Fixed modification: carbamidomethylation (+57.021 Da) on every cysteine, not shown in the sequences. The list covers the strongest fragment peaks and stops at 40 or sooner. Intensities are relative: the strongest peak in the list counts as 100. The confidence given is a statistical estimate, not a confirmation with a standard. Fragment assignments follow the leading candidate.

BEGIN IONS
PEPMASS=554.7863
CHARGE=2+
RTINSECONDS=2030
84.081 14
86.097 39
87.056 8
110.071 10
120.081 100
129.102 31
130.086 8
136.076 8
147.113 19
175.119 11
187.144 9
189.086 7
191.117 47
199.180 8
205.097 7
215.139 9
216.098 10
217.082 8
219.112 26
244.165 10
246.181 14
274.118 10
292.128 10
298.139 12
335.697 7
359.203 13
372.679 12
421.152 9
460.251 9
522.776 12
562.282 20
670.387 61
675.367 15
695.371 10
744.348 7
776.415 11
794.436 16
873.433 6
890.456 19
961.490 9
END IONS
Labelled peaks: 84.081 -> immonium K-NH3, 86.097 -> immonium L/I, 87.056 -> immonium N, 120.081 -> immonium F, 129.102 -> y1-H2O, 130.086 -> y1-NH3, 147.113 -> y1, 187.144 -> internal TL-CO, 191.117 -> a2, 215.139 -> internal TL, 216.098 -> internal NT, 219.112 -> b2, 246.181 -> y2, 562.282 -> y5, 675.367 -> y6, 776.415 -> y7, 873.433 -> y8-NH3, 890.456 -> y8, 961.490 -> y9
Potential peptides:
  FANTLSNDVK [99%]
Modifications: none
Formula: C48H77N13O17
Theoretical neutral mass: 1107.5560 Da
Intensity explained: 62%
Bonds covered: 7 of 9
Protein match: Mesencephalic astrocyte-derived neurotrophic factor homolog (A0A7M7GE03)
Residues: 36-45
Neutral mass: 1107.558 Da
Stretches of unproven order: S6-D8
Apparently also in the isolation window: FGSM(ox)PLTPSR/2 at m/z 554.78, with 175.119 -> y1, 205.097 -> b2, 292.128 -> b3, 359.203 -> y3, 460.251 -> y4, 670.387 -> y6

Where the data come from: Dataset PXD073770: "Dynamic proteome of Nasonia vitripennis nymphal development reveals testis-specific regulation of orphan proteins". Species of origin: Nasonia vitripennis. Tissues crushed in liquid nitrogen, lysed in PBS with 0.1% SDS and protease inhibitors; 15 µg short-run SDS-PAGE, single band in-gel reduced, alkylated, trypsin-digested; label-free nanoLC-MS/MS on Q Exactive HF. Cleavage enzyme: trypsin. Spectra were acquired on Q Exactive HF.